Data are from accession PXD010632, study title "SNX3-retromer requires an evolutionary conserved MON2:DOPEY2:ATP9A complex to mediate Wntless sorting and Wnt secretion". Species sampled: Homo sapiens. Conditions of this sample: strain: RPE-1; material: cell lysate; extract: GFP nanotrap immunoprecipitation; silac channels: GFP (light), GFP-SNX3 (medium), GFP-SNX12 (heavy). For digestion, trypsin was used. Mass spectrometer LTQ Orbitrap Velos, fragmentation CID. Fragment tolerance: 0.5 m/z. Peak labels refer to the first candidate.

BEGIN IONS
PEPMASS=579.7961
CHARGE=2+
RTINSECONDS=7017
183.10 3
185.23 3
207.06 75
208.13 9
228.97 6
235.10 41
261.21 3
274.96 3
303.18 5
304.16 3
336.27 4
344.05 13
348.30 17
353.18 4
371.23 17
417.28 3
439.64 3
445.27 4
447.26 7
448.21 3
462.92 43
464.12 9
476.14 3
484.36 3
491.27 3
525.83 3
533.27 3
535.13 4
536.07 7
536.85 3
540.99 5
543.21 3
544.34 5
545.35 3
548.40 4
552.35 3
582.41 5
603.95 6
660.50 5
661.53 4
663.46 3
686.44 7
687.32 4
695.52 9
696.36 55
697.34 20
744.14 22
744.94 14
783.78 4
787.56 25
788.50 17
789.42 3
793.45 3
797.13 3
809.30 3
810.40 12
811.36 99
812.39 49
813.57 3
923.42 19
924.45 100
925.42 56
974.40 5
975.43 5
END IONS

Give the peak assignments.
y1 185.23, y2 371.23, y3 484.36, y5 696.36, y6 811.36, y7 924.45, y7++ 462.92, b2 235.10, b3 348.30, b8 974.40, y2-H2O 353.18, y6-H2O 793.45, b4-H2O 445.27, a2 207.06, y5 isotope 697.34, y6 isotope 812.39, y7 isotope 925.42

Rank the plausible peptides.
- SFLDDPIWR[+10.0083] [0.98]

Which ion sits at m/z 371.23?
What appears at m/z 371.23 is y2, namely the last 2 residues (WR), charge 1+.

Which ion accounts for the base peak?
The peak at m/z 924.45 belongs to y7, i.e. the last 7 residues (LDDPIWR), charge 1+.